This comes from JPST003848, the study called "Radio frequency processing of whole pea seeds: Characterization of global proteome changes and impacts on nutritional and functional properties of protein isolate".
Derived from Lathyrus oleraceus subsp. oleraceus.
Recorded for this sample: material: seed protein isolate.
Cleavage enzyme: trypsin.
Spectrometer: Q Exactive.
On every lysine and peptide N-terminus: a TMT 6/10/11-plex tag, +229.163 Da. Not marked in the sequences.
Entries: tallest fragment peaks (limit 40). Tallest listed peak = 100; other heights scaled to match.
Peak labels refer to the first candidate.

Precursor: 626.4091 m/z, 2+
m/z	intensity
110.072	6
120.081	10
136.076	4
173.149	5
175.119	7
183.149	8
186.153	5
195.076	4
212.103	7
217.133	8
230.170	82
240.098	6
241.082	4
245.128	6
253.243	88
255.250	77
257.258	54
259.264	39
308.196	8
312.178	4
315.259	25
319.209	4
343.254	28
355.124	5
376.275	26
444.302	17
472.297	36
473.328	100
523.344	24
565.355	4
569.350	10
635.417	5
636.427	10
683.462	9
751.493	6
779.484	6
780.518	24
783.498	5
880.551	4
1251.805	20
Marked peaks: y1 +K at 376.275 | y2 +P at 473.328 | y4 +PI at 683.462 | y5 +P at 780.518 | b1 +L at 343.254 | b2 +E at 472.297 | b3 +P at 569.350 | b5 +PI at 779.484 | a1 at 315.259 | a2 at 444.302 | a5 at 751.493 | prec at 1251.805 | int PPI at 308.196 | tag ion at 230.170
Assignment: LEPPIPK, near certain, 98%
Modified residues: only the fixed ones | Mass error: +2.6 ppm | Share of listed intensity explained: 50% | Bond coverage: 5 of 6 | Source protein: Uncharacterized protein (KIW84_036123, A0A9D4Y434) | Residues: 336-342 | Protein's organism: Pisum sativum | Observed mass: 1250.804 Da